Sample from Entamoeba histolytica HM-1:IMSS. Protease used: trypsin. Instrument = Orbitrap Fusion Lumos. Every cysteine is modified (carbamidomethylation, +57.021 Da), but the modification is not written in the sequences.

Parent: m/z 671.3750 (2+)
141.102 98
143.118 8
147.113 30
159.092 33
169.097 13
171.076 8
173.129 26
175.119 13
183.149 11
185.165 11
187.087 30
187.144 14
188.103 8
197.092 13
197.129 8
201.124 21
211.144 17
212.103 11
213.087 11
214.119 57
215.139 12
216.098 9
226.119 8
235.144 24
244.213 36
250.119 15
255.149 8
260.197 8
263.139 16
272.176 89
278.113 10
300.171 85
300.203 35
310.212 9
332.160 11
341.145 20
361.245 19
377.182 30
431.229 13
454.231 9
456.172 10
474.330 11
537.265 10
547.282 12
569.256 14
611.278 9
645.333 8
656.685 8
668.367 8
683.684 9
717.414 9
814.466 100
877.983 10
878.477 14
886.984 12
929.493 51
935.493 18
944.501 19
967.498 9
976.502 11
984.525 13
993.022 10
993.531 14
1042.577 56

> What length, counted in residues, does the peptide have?
A total of 11 residues.

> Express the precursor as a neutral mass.
1340.735 Da, calculated as (m/z − 1.00728) × 2.

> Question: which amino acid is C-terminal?
Lysine, K.

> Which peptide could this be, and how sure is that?
LWIDPNEITLK
How sure: almost certain
Could also be: none close

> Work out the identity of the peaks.
147.11 = y1, 260.20 = y2, 361.25 = y3, 474.33 = y4, 717.41 = y6, 814.47 = y7, 929.49 = y8, 1042.58 = y9, 300.17 = b2, 272.18 = a2, 341.15 = int PNE, 454.23 = int PNEI, 456.17 = int DPNE, 159.09 = Imm-W

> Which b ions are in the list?
b2.

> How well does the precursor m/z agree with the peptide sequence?
Error +1.1 ppm vs. calculated m/z 671.3743.

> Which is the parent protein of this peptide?
MIF4G domain-containing protein (EHI_006550, C4M0E0), residues 704 to 714.